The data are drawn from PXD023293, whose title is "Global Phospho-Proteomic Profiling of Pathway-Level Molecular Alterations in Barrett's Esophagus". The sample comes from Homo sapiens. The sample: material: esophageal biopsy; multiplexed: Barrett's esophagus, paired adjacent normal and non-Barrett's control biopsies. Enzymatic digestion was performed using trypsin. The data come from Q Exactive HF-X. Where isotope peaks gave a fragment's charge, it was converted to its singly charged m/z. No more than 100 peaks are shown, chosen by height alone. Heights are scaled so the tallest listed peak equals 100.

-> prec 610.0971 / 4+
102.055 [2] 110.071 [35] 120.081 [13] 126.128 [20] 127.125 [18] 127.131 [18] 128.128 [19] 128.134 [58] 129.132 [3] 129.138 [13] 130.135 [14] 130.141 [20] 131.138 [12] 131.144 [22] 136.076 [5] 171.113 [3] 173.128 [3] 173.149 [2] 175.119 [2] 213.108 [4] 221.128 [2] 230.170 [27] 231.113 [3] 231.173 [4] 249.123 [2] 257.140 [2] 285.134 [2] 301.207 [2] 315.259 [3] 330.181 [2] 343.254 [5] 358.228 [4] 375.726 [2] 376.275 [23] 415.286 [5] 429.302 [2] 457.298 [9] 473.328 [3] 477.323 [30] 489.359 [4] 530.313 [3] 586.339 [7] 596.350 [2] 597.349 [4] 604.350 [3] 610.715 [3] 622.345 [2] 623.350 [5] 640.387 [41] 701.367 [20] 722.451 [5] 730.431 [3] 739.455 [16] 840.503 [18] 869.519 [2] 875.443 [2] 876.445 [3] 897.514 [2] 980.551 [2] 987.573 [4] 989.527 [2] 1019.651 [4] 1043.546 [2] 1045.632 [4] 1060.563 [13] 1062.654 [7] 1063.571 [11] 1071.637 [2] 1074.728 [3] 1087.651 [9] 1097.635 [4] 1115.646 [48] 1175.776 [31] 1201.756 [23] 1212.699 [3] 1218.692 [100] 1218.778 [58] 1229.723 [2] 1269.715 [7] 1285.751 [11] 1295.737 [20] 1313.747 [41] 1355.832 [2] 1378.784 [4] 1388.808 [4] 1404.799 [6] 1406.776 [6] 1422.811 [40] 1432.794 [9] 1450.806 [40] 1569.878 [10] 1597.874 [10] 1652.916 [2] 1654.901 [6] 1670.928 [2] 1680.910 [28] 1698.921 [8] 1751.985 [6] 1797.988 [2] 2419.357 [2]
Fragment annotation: 128.13 (reporter ion) | 1115.65 (b7) | 1313.75 (b9) | 640.39 (y3) | 1422.81 (a10) | 1450.81 (b10) | 110.07 (Imm-H) | 477.32 (y2) | 1680.91 (b12-H2O) | 230.17 (tag ion) | 376.28 (y1) | 131.14 (reporter ion) | 130.14 (reporter ion) | 126.13 (reporter ion) | 701.37 (b5) | 1295.74 (b9-H2O) | 128.13 (reporter ion) | 127.13 (reporter ion) | 840.50 (y5) | 127.13 (reporter ion) | 739.46 (y4) | 130.14 (reporter ion) | 120.08 (Imm-F) | 129.14 (reporter ion) | 131.14 (reporter ion) | 1285.75 (a9) | 1569.88 (a11) | 1597.87 (b11) | 1432.79 (b10-H2O) | 1087.65 (a7) | 457.30 (b3) | 1698.92 (b12) | 586.34 (b4) | 136.08 (Imm-Y) | 415.29 (GK[+229.1629] internal) | 987.57 (y6) | 231.17 (tag ion M+1) | 1097.64 (b7-H2O) | 358.23 (b2) | 129.13 (reporter ion) | 231.11 (FT-H2O internal) | 1212.70 (b8) | 530.31 (N[+0.9840]GK[+229.1629] internal) | 285.13 (HF internal) | 301.21 (b1) | 1797.99 (b13) | 221.13 (FT-CO internal) | 102.06 (Imm-E) | 1670.93 (a12) | 429.30 (a3) | 257.14 (HF-CO internal) | 249.12 (FT internal)
Candidate: [+229.1629]-AGVEN[+0.9840]GK[+229.1629]PTHFTVYTK[+229.1629]
Confidence in the match: 99%
PTMs: a TMT 6/10/11-plex tag on the N-terminus, deamidation on N5, a TMT 6/10/11-plex tag on K7 and a TMT 6/10/11-plex tag on K16
Chemical formula: C103[13C]12H180N23[15N]3O31
Calculated mass: 2436.3621 Da
Cleavages seen: 14 of 15
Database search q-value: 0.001
Protein match: Filamin-B (FLNB, O75369)
Order not fixed by the main ion series: G6-K7